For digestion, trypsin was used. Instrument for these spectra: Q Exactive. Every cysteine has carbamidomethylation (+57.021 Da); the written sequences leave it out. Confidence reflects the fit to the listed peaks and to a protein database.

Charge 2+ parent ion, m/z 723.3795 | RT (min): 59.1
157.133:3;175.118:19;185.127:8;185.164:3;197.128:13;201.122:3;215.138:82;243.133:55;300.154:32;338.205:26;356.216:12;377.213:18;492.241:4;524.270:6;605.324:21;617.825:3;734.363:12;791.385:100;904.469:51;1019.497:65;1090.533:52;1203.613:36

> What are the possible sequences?
- EILADLGELDTTR - 99%

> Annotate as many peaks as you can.
791.385 (y(7)), 215.138 (a(2)), 1019.497 (y(9)), 243.133 (b(2)), 1090.533 (y(10)), 904.469 (y(8)), 1203.613 (y(11)), 300.154 (int LAD), 338.205 (b(3)-H2O), 605.324 (y(5)), 175.118 (y(1)), 377.213 (y(3)), 734.363 (y(6)), 356.216 (b(3)), 185.127 (int LA), 524.270 (b(5)-H2O), 492.241 (y(4)), 157.133 (int LA-CO)